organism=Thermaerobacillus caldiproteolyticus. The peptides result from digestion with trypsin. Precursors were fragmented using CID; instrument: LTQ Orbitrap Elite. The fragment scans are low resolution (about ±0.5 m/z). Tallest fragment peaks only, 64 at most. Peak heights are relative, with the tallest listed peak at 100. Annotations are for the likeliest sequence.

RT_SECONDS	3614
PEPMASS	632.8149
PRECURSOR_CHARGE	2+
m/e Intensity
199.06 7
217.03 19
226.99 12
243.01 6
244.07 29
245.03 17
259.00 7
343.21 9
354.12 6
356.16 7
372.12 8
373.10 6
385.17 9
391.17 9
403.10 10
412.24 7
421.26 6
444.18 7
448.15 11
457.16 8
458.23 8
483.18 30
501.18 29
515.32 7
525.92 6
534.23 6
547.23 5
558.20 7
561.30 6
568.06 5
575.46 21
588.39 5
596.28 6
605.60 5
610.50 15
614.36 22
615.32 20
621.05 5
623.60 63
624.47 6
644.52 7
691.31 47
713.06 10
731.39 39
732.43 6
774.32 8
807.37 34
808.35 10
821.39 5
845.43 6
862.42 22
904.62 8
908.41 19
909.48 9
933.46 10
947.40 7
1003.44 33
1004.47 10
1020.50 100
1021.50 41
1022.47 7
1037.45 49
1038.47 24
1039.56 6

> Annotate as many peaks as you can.
a2 217.03
b2-H2O or y2-NH3 226.99
y2 244.07
y3 343.21
b4-H2O 385.17
b4 403.10
y4 444.18
y5 515.32
b5 534.23
parent-H2O^2 623.60
y7 731.39
b8 821.39
y8-NH3 845.43
y8 862.42
y9 933.46
b10-H2O or y10-NH3 1003.44
y10 1020.50

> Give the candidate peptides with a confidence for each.
MISAMSEATVPK
Reliability: very high, 99%
Could also be: -